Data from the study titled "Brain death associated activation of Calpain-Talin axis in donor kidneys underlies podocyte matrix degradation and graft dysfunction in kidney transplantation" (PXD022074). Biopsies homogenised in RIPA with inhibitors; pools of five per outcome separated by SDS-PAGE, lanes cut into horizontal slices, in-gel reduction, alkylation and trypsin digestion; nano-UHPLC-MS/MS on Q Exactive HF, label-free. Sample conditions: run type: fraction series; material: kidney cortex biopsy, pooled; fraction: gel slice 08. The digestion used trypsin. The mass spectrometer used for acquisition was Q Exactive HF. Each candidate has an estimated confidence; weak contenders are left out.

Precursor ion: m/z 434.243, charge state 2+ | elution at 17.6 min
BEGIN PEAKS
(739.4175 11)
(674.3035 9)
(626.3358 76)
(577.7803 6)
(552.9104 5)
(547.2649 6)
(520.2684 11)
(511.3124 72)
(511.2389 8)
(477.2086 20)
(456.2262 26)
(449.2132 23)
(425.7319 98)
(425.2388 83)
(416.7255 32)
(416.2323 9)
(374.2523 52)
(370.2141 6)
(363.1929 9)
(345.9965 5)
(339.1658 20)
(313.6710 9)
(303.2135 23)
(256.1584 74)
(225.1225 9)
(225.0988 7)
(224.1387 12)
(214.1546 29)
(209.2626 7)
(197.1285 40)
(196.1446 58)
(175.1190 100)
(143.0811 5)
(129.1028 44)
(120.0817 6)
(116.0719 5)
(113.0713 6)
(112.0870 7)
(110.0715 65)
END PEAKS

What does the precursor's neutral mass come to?
Mass (neutral) 866.471 Da, computed as (m/z − 1.00728) × 2.

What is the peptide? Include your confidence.
1. QLDHAKR (99%)

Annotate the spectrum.
y1+ at 175.1190; y2+ at 303.2135; y3+ at 374.2523; y4+ at 511.3124; y4++ at 256.1584; y5+ at 626.3358; y5++ at 313.6710; y6+ at 739.4175; y6++ at 370.2141; b2-H2O+ at 224.1387; b2-NH3+ at 225.1225; b3-H2O+ at 339.1658; b4-NH3+ at 477.2086; b5-H2O+ at 547.2649; a2+ at 214.1546; p-H2O++ at 425.2388; p-NH3++ at 425.7319; imm H at 110.0715; imm R-NH3 at 112.0870

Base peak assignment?
m/z 175.1190 is identified as y1+, representing the last residue (R), charge 1+.

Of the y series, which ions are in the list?
y1, y2, y3, y4, y5 and y6.

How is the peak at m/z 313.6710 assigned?
m/z 313.6710 is identified as y5++, representing the last 5 residues (DHAKR), charge 2+.